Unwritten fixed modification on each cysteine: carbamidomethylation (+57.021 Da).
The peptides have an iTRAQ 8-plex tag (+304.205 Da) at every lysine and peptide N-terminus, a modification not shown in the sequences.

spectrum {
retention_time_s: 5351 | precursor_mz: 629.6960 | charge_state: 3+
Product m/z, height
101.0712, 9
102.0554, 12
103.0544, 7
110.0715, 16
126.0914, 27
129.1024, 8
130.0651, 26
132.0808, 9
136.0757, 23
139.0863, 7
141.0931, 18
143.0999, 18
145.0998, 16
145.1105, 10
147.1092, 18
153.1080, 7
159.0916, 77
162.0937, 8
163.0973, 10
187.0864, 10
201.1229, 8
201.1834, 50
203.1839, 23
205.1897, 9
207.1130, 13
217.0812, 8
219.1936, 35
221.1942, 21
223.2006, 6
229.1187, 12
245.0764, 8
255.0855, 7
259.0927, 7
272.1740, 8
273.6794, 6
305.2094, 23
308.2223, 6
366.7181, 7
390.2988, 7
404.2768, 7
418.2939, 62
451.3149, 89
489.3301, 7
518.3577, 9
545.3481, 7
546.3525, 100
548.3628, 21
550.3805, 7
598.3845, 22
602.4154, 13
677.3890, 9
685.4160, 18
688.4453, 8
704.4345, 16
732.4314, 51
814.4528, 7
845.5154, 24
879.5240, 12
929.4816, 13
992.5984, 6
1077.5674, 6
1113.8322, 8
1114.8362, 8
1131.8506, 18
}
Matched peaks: 451.3149: y1, 598.3845: y2, 685.4160: y3, 814.4528: y4, 929.4816: y5, 418.2939: b1, 546.3525: b2, 732.4314: b3, 845.5154: b4, 390.2988: a1, 518.3577: a2, 704.4345: a3, 201.1229: internal LD-28, 217.0812: internal ES, 229.1187: internal LD, 245.0764: internal DE, 101.0712: Imm-Q, 102.0554: Imm-E, 159.0916: Imm-W, 305.2094: tag ion
First choice: LQWLLDESFK (confident)
Elemental formula: C75[13C]14H139N19[15N]2O23
Theoretical neutral mass: 1886.0763 Da
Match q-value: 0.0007
Neutral mass: 1886.066 Da
Order not fixed by the main ion series: none

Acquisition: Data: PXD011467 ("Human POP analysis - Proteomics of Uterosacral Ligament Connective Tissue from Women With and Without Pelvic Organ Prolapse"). Sample source (organism): Homo sapiens. Sample details: material: uterosacral ligament connective tissue. Proteolysis: trypsin. Analysis was carried out on Q Exactive.